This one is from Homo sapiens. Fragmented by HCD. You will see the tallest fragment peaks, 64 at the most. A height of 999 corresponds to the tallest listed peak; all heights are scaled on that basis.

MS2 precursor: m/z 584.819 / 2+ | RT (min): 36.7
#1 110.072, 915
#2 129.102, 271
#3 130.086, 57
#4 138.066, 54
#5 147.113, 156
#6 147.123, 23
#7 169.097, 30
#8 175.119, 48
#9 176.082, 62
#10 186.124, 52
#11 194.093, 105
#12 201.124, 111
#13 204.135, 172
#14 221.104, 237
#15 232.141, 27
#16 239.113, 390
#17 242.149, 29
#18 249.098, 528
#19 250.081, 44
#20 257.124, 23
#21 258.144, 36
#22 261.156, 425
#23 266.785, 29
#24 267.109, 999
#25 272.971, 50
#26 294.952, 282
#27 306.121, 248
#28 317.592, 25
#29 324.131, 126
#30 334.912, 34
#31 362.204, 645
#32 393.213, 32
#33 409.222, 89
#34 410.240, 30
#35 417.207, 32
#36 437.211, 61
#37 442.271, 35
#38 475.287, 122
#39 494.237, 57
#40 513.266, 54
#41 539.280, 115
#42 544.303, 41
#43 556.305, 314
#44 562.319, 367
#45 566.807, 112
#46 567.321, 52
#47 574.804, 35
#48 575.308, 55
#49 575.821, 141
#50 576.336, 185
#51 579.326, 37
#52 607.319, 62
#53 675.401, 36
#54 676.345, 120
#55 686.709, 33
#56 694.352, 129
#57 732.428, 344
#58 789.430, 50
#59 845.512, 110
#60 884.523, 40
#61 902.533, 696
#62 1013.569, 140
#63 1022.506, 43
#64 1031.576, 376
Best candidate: HEGLGISITGGK
Confidence: secure
PTMs: none
Molecular formula: C50H85N15O17
Bonds covered: 11 of 11
From protein: Golgi-associated PDZ and coiled-coil motif-containing protein (GOPC, Q9HD26)
Organism: Homo sapiens
Residues whose order the peaks leave open: none
Fragment ions:
b2 267.109
imm. H 110.072
y10 902.533
y4 362.204
b2-H2O 249.098
y3 261.156
a2 239.113
y11 1031.576
y6 562.319
y8 732.428
y1-H2O 129.102
b3-H2O 306.121
y2 204.135
y1 147.113
p-H2O 2+ 575.821
y11-H2O 1013.569
b7 694.352
b3 324.131
y5 475.287
b7-H2O 676.345
internal IS 201.124
y9 845.512
a4 409.222
b6 607.319
b4 437.211
b5 494.237
y1-NH3 130.086
y2-H2O 186.124
b8-H2O 789.430
y6-H2O 544.303
y10-H2O 884.523
a6 579.326
y7 675.401
internal GIS 258.144